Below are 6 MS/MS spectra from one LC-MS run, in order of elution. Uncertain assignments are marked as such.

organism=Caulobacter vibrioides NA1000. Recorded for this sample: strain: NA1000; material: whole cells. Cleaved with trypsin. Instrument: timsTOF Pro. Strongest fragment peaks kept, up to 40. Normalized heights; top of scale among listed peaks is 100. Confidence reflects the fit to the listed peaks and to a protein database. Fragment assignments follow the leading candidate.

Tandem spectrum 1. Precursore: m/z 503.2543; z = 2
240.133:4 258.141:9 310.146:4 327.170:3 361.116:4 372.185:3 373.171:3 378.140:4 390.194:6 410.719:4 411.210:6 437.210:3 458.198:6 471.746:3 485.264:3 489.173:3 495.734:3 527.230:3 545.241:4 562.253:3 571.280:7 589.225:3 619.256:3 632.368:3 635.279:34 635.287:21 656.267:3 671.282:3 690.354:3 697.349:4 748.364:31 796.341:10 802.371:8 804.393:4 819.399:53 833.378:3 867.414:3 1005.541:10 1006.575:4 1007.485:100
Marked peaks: 390.19 = y3 +DQK, 635.28 = y5 +MN, 748.36 = y6 +L, 819.40 = y7 +A, 258.14 = b3 +SVA, 372.19 = y3-18, 373.17 = y3-17, 802.37 = y7-17, 240.13 = b3-18, 361.12 = int MND, 489.17 = int MNDQ
Sequence: SVALMNDQK (confidence 0.99)
Monoisotopic mass: 1004.4961 Da

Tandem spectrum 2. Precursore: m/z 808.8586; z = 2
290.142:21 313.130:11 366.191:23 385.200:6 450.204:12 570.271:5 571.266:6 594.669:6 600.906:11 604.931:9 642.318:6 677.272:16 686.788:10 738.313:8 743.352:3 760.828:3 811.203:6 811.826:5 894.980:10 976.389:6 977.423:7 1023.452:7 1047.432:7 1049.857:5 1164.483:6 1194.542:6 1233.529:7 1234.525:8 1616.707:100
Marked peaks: 290.14 = y2 +DR, 738.31 = y6, 1047.43 = y9 +ATH, 1233.53 = y11 +AD, 570.27 = b5, 677.27 = y12-17^2, 366.19 = b3-18, 1194.54 = b11-18, 1234.53 = y11 iso1
Sequence: VFHADATHAFDDDR (confidence 0.90)
Monoisotopic mass: 1615.7015 Da

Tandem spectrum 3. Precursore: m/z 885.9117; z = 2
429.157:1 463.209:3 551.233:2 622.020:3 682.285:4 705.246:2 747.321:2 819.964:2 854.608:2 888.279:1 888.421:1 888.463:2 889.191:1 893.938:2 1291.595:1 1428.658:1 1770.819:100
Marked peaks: 1291.60 = y11, 1428.66 = y12 +H, 682.29 = b6, 463.21 = b4-17, 1770.82 = prec
Sequence: ARDHSDGLQQMVEER (confidence 0.60)

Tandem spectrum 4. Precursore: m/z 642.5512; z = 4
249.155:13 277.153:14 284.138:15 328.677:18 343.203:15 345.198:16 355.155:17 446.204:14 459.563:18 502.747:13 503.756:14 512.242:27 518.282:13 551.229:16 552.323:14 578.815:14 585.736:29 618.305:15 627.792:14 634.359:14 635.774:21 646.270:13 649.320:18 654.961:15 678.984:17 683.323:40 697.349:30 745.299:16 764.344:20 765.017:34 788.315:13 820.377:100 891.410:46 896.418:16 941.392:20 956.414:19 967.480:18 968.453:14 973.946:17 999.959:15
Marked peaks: 683.32 = y7, 820.38 = y8 +H, 891.41 = y9 +A, 446.20 = y9^2, 502.75 = y10^2 +L, 654.96 = y19^3, 764.34 = y23^3, 277.15 = b2 +YL, 999.96 = b20^2, 249.16 = a2
Sequence: YLGAEAGFHAC[+57.0215]EASVLAHGGMGYAK (confidence 0.90)
Monoisotopic mass: 2566.1733 Da

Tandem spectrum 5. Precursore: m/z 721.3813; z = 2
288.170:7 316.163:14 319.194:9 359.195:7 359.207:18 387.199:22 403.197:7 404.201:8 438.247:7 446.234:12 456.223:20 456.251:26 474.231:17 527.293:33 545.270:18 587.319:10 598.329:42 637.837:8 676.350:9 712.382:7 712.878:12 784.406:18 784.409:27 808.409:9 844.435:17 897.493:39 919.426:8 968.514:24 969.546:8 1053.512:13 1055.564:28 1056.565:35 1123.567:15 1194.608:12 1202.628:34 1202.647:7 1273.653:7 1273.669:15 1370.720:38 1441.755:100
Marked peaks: 319.19 = y3 +ATK, 456.25 = y4 +H, 527.29 = y5 +A, 598.33 = y6 +A, 784.41 = y7 +W, 897.49 = y8 +L, 1055.56 = y10 +SA, 1202.63 = y11 +F, 1273.67 = y12 +A, 1370.72 = y13 +P, 387.20 = b4, 474.23 = b5 +S, 545.27 = b6 +A, 844.44 = b8 +LW, 1123.57 = b11 +AAH, 1194.61 = b12 +A, 438.25 = y4-18, 456.22 = b5-18, 359.21 = a4, 712.38 = prec-18^2, 1441.76 = prec, 316.16 = int PAF, 403.20 = int PAFS, 587.32 = int PAFSAL, 712.88 = prec-18^2 iso1, 1056.57 = y10 iso1
Sequence: APAFSALWAAHATK (confidence 0.99)
Monoisotopic mass: 1440.7514 Da

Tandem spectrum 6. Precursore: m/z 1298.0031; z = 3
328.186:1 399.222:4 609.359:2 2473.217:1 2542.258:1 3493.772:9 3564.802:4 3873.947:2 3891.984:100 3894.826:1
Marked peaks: 3493.77 = y33, 3564.80 = y34 +A, 328.19 = b3 +LDV, 399.22 = b4 +A, 609.36 = b6 +PI, 3891.98 = prec
Sequence: LDVAPISEIVDVVAADTFTRPIYAGNALETVQSSDSK (confidence 0.30); LDVAPISDIVEVVAADTFTRPIYAGNALETVQSSDSK (confidence 0.30)
Different peptides fit this precursor.